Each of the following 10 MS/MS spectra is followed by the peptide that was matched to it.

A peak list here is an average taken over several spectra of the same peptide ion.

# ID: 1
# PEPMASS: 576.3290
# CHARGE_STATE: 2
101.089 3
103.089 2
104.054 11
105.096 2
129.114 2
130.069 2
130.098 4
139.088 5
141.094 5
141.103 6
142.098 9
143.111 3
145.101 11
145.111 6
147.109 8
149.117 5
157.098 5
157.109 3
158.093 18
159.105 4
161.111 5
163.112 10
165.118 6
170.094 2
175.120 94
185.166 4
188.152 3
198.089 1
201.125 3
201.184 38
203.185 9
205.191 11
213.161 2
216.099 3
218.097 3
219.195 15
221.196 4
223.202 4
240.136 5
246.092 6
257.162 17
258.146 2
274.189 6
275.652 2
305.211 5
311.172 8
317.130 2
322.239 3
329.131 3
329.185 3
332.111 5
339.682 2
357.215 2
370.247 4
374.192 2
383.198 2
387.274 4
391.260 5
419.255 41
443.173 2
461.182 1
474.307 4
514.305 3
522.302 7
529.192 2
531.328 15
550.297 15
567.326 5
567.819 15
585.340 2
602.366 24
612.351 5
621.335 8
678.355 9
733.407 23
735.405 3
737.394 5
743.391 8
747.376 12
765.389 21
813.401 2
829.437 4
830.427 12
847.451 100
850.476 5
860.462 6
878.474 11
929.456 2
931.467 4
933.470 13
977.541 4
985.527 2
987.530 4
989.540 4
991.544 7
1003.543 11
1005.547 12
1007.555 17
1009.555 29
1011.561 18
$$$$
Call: [iTRAQ8plex]-NMAGSLVR
Confidence: 99%
Matched intensity: 47%
Peak annotations: {"175.120": "y(1)+", "274.189": "y(2)+", "387.274": "y(3)+", "474.307": "y(4)+", "531.328": "y(5)+", "602.366": "y(6)+", "733.407": "y(7)+", "419.255": "b(1)+", "550.297": "b(2)+", "621.335": "b(3)+", "678.355": "b(4)+", "765.389": "b(5)+", "878.474": "b(6)+", "977.541": "b(7)+", "157.109": "y(1)-H2O+", "158.093": "y(1)-NH3+", "257.162": "y(2)-NH3+", "370.247": "y(3)-NH3+", "514.305": "y(5)-NH3+", "585.340": "y(6)-NH3+", "747.376": "b(5)-H2O+", "860.462": "b(6)-H2O+", "391.260": "a(1)+", "522.302": "a(2)+", "737.394": "a(5)+", "850.476": "a(6)+", "567.326": "prec-H2O++", "567.819": "prec-NH3++", "185.166": "internal-LV-CO", "198.089": "internal-AGS-H2O", "201.125": "internal-SL", "213.161": "internal-LV", "216.099": "internal-AGS", "240.136": "internal-GSL-H2O", "258.146": "internal-GSL", "329.185": "internal-AGSL", "357.215": "internal-GSLV", "104.054": "imm(M)", "129.114": "imm(R)", "305.211": "intact tag"}

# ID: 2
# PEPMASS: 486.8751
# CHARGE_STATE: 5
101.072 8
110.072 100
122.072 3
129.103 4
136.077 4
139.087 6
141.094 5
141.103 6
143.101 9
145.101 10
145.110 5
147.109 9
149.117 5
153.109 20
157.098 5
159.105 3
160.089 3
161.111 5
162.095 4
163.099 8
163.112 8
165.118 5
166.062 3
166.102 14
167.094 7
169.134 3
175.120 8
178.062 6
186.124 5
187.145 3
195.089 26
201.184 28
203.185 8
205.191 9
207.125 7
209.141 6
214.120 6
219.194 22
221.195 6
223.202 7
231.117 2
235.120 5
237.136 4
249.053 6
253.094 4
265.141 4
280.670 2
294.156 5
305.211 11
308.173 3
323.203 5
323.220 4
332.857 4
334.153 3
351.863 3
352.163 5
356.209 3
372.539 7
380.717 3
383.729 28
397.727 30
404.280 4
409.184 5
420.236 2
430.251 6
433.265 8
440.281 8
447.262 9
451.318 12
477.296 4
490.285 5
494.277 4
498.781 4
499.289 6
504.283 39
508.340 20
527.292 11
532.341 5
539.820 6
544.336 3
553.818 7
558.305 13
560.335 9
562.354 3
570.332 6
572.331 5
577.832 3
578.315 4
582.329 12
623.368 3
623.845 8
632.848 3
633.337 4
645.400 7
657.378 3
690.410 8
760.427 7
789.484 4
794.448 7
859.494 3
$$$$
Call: [iTRAQ8plex]-RFNHGAQPPVQSALDGK[iTRAQ8plex]
Confidence: 90%
Matched intensity: 23%
Peak annotations: {"451.318": "y(1)+", "508.340": "y(2)+", "623.368": "y(3)+", "859.494": "b(4)+", "430.251": "b(4)++", "494.277": "b(6)++", "558.305": "b(7)++", "372.539": "b(7)+++", "789.484": "y(5)-H2O+", "101.072": "imm(Q)", "110.072": "imm(H)", "305.211": "intact tag"}

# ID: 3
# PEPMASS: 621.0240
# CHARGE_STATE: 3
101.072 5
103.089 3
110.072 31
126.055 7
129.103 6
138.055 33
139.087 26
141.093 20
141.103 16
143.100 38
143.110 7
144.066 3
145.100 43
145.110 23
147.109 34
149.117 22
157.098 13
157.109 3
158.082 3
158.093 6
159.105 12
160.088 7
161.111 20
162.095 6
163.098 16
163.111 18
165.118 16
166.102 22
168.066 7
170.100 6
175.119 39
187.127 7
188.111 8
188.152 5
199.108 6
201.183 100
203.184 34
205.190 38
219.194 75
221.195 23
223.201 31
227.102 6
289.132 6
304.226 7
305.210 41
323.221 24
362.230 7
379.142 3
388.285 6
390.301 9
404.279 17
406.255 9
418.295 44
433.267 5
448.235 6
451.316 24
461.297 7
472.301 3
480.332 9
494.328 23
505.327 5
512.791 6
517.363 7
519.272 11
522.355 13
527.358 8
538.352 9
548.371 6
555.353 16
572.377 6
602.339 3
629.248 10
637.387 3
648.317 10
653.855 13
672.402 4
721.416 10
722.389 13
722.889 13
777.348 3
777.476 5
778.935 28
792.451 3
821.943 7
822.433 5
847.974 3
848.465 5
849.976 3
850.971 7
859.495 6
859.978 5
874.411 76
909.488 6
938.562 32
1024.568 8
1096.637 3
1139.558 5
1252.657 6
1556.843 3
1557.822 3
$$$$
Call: [iTRAQ8plex]-LHK[iTRAQ8plex]PEEAAAMR
Confidence: 99%
Matched intensity: 25%
Peak annotations: {"175.119": "y(1)+", "448.235": "y(4)+", "519.272": "y(5)+", "648.317": "y(6)+", "777.348": "y(7)+", "874.411": "y(8)+", "653.855": "y(9)++", "722.389": "y(10)++", "418.295": "b(1)+", "555.353": "b(2)+", "494.328": "b(3)++", "157.109": "y(1)-H2O+", "158.093": "y(1)-NH3+", "289.132": "y(2)-NH3+", "390.301": "a(1)+", "527.358": "a(2)+", "110.072": "imm(H)", "305.210": "intact tag", "722.889": "y(10)++ M+1"}

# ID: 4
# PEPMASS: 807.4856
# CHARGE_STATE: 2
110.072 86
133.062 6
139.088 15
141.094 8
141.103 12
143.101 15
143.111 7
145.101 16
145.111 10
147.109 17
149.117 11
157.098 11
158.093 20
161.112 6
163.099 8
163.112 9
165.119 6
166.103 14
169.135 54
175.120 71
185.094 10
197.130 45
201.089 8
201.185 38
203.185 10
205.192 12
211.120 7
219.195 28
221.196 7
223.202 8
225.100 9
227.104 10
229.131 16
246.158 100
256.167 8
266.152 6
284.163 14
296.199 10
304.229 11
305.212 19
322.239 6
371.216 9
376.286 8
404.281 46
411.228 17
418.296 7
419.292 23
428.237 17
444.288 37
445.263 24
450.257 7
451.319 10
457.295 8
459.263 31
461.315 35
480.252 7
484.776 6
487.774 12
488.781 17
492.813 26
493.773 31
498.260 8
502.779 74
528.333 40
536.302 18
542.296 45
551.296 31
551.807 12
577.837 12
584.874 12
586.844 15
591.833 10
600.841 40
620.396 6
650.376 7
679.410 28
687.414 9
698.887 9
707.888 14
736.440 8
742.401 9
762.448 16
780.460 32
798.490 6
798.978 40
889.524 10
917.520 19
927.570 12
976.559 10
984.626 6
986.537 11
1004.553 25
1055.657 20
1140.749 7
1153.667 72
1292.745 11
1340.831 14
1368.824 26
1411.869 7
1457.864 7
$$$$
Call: [iTRAQ8plex]-RPEIIAAIAEAR
Confidence: 99%
Matched intensity: 32%
Peak annotations: {"175.120": "y(1)+", "246.158": "y(2)+", "927.570": "y(9)+", "1153.667": "y(11)+", "461.315": "b(1)+", "687.414": "b(3)+", "984.626": "b(6)+", "492.813": "b(6)++", "1055.657": "b(7)+", "528.333": "b(7)++", "584.874": "b(8)++", "620.396": "b(9)++", "1368.824": "b(10)+", "158.093": "y(1)-NH3+", "229.131": "y(2)-NH3+", "542.296": "y(5)-NH3+", "1340.831": "a(10)+", "798.490": "prec-H2O++", "798.978": "prec-NH3++", "256.167": "internal-IAA", "305.212": "intact tag"}

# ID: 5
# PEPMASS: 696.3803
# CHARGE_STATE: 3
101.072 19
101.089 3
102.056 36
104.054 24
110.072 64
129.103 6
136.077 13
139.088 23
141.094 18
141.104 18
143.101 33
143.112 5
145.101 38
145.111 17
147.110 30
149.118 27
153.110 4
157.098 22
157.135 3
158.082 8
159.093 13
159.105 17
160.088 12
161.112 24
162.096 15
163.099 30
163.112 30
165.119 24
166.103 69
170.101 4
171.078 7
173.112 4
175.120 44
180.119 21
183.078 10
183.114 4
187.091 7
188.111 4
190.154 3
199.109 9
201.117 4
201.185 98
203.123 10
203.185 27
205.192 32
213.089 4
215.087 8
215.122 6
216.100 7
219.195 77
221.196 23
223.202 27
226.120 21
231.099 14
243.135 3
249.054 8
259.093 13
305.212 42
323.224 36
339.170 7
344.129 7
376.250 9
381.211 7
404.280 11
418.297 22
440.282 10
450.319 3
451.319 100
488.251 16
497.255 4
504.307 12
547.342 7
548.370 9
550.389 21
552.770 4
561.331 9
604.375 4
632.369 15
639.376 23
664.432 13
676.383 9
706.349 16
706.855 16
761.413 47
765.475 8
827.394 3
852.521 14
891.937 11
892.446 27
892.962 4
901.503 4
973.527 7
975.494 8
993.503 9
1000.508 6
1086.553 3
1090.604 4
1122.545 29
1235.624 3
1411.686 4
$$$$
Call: [iTRAQ8plex]-QAGAEMTELSTNVK[iTRAQ8plex]
Confidence: 95%
Matched intensity: 25%
Peak annotations: {"451.319": "y(1)+", "550.389": "y(2)+", "664.432": "y(3)+", "765.475": "y(4)+", "852.521": "y(5)+", "504.307": "b(2)+", "561.331": "b(3)+", "632.369": "b(4)+", "761.413": "b(5)+", "892.446": "b(6)+", "993.503": "b(7)+", "1122.545": "b(8)+", "1235.624": "b(9)+", "975.494": "b(7)-H2O+", "604.375": "a(4)+", "101.072": "imm(Q)", "102.056": "imm(E)", "104.054": "imm(M)", "305.212": "intact tag"}

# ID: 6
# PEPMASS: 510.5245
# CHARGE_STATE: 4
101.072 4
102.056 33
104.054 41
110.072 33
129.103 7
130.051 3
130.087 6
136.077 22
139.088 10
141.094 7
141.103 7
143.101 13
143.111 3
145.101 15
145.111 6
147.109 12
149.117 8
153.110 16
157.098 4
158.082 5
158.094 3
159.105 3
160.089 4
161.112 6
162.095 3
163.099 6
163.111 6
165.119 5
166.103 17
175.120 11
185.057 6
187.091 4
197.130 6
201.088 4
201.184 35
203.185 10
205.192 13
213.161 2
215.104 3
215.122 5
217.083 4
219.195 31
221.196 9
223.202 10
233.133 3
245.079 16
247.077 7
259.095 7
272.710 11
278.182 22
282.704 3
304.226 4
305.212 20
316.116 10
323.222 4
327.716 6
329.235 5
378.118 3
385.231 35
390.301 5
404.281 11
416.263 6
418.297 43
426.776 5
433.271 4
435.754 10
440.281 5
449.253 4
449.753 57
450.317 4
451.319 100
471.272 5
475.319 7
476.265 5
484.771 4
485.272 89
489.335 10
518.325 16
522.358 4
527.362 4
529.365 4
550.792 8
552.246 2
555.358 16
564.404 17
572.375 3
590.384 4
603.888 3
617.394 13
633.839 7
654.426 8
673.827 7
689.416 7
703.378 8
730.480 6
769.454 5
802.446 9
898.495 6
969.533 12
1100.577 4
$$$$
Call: [iTRAQ8plex]-LHVDEAMMDEIK[iTRAQ8plex]
Confidence: 99%
Matched intensity: 54%
Peak annotations: {"451.319": "y(1)+", "564.404": "y(2)+", "282.704": "y(2)++", "418.297": "b(1)+", "555.358": "b(2)+", "278.182": "b(2)++", "654.426": "b(3)+", "327.716": "b(3)++", "769.454": "b(4)+", "385.231": "b(4)++", "898.495": "b(5)+", "449.753": "b(5)++", "969.533": "b(6)+", "485.272": "b(6)++", "1100.577": "b(7)+", "550.792": "b(7)++", "673.827": "b(9)++", "476.265": "b(6)-H2O++", "390.301": "a(1)+", "527.362": "a(2)+", "201.088": "internal-EA", "215.104": "internal-VD", "217.083": "internal-DE-CO", "245.079": "internal-DE", "247.077": "internal-MD", "316.116": "internal-DEA", "378.118": "internal-MMD", "102.056": "imm(E)", "104.054": "imm(M)", "110.072": "imm(H)", "305.212": "intact tag"}

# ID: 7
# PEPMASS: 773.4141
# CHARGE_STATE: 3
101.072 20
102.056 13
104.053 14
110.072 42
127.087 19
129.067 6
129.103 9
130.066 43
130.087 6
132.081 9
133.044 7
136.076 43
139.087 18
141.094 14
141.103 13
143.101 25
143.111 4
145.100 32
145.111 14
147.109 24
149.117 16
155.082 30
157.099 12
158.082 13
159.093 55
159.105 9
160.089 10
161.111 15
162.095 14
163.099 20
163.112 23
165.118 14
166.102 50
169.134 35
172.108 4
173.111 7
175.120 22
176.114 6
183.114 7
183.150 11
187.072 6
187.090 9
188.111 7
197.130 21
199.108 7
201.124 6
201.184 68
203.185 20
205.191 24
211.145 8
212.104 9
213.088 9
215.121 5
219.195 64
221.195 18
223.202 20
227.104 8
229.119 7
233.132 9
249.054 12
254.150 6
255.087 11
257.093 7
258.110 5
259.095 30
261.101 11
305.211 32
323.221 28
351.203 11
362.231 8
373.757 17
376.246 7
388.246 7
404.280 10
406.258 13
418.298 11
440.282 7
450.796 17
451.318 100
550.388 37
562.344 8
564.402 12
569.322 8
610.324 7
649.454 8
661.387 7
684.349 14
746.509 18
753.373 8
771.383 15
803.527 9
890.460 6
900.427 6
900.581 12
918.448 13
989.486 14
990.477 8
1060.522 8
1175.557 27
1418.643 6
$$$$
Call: [iTRAQ8plex]-TYDSFAADWGPGPVVK[iTRAQ8plex]
Confidence: 99%
Matched intensity: 31%
Peak annotations: {"451.318": "y(1)+", "550.388": "y(2)+", "649.454": "y(3)+", "746.509": "y(4)+", "373.757": "y(4)++", "803.527": "y(5)+", "900.581": "y(6)+", "450.796": "y(6)++", "406.258": "b(1)+", "569.322": "b(2)+", "684.349": "b(3)+", "771.383": "b(4)+", "918.448": "b(5)+", "989.486": "b(6)+", "1060.522": "b(7)+", "1175.557": "b(8)+", "1418.643": "b(10)+", "753.373": "b(4)-H2O+", "890.460": "a(5)+", "212.104": "internal-GPG", "254.150": "internal-GPV", "258.110": "internal-AAD", "351.203": "internal-PGPV", "136.076": "imm(Y)", "159.093": "imm(W)", "305.211": "intact tag", "990.477": "b(6)+ M+1"}

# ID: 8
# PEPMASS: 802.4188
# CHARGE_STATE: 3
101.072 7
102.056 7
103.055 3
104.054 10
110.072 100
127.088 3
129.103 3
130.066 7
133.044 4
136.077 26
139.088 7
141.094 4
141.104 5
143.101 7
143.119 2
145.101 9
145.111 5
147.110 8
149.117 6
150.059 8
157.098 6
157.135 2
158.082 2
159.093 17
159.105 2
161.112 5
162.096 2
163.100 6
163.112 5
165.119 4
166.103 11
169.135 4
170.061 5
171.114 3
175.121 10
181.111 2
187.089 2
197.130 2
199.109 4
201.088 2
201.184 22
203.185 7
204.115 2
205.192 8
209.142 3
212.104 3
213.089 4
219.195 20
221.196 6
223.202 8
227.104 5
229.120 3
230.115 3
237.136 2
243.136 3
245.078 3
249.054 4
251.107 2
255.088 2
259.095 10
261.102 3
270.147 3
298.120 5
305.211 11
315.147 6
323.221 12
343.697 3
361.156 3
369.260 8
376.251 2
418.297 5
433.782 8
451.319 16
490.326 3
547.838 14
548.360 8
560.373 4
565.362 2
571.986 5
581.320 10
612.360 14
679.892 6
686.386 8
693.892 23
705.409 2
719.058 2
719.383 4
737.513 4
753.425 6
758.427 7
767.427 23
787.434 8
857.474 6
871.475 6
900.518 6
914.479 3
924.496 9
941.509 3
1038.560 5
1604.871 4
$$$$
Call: [iTRAQ8plex]-K[iTRAQ8plex]EIDEYFAHVWQTM
Confidence: 99%
Matched intensity: 42%
Peak annotations: {"150.059": "y(1)+", "251.107": "y(2)+", "737.513": "b(1)+", "369.260": "b(1)++", "433.782": "b(2)++", "490.326": "b(3)++", "547.838": "b(4)++", "612.360": "b(5)++", "693.892": "b(6)++", "767.427": "b(7)++", "1604.871": "b(8)+", "871.475": "b(9)++", "361.156": "y(3)-H2O+", "758.427": "b(7)-H2O++", "101.072": "imm(Q)", "102.056": "imm(E)", "104.054": "imm(M)", "110.072": "imm(H)", "136.077": "imm(Y)", "159.093": "imm(W)", "305.211": "intact tag"}

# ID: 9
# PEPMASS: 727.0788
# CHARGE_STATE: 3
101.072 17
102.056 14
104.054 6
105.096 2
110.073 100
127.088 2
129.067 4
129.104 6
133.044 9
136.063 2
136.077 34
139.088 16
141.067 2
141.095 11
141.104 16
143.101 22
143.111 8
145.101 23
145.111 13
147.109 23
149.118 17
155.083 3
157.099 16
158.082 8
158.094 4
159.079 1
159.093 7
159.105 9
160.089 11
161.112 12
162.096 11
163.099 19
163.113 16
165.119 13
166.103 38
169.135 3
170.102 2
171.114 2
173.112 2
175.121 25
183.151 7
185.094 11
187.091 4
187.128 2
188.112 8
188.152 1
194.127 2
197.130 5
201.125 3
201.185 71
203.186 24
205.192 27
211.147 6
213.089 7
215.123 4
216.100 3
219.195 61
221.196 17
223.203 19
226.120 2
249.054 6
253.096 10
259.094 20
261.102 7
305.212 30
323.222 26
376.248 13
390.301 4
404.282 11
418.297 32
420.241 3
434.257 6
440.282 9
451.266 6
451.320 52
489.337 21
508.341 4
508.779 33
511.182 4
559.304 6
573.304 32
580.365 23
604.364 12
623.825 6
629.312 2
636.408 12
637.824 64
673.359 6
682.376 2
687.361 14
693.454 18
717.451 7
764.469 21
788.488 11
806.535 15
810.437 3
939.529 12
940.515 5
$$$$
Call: [iTRAQ8plex]-LAFQHDEEVLIEK[iTRAQ8plex]
Confidence: 99%
Matched intensity: 37%
Peak annotations: {"451.320": "y(1)+", "580.365": "y(2)+", "693.454": "y(3)+", "806.535": "y(4)+", "418.297": "b(1)+", "489.337": "b(2)+", "636.408": "b(3)+", "764.469": "b(4)+", "451.266": "b(5)++", "508.779": "b(6)++", "573.304": "b(7)++", "637.824": "b(8)++", "687.361": "b(9)++", "629.312": "b(8)-NH3++", "390.301": "a(1)+", "511.182": "internal-HDEE", "101.072": "imm(Q)", "102.056": "imm(E)", "110.073": "imm(H)", "305.212": "intact tag"}

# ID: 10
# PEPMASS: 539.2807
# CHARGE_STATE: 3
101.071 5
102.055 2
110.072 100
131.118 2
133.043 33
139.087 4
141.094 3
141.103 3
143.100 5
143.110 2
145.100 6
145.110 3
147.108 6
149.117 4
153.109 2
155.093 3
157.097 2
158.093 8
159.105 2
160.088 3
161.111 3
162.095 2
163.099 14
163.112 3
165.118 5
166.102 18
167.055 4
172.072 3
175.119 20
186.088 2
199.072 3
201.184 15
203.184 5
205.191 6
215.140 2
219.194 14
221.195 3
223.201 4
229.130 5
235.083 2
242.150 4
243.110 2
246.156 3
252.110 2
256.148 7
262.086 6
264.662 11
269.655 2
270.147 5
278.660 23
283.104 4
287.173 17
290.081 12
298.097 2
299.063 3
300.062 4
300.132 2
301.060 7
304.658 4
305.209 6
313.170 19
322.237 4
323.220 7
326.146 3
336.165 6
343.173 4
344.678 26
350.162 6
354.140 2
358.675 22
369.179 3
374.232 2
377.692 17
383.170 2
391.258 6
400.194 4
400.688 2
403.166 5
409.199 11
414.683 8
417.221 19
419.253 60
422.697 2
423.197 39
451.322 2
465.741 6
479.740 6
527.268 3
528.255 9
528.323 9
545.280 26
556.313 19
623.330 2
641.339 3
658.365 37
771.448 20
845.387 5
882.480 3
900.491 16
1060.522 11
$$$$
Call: [iTRAQ8plex]-NHC[Carbamidomethyl]EILQGNAR
Confidence: 99%
Matched intensity: 64%
Peak annotations: {"175.119": "y(1)+", "246.156": "y(2)+", "417.221": "y(4)+", "545.280": "y(5)+", "658.365": "y(6)+", "771.448": "y(7)+", "900.491": "y(8)+", "1060.522": "y(9)+", "419.253": "b(1)+", "556.313": "b(2)+", "278.660": "b(2)++", "358.675": "b(3)++", "845.387": "b(4)+", "423.197": "b(4)++", "479.740": "b(5)++", "158.093": "y(1)-NH3+", "229.130": "y(2)-NH3+", "343.173": "y(3)-NH3+", "400.194": "y(4)-NH3+", "528.255": "y(5)-NH3+", "641.339": "y(6)-NH3+", "882.480": "y(8)-H2O+", "269.655": "b(2)-H2O++", "270.147": "b(2)-NH3++", "350.162": "b(3)-NH3++", "414.683": "b(4)-NH3++", "391.258": "a(1)+", "528.323": "a(2)+", "172.072": "internal-GN", "186.088": "internal-QG", "242.150": "internal-LQ", "243.110": "internal-GNA", "262.086": "internal-C[Carbamidomethyl]E-CO", "290.081": "internal-C[Carbamidomethyl]E", "298.097": "internal-HC[Carbamidomethyl]", "300.132": "internal-QGN", "403.166": "internal-C[Carbamidomethyl]EI", "101.071": "imm(Q)", "102.055": "imm(E)", "110.072": "imm(H)", "133.043": "imm(C(cam))", "305.209": "intact tag"}

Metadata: The sample material stems from Escherichia coli. Fragmentation: HCD.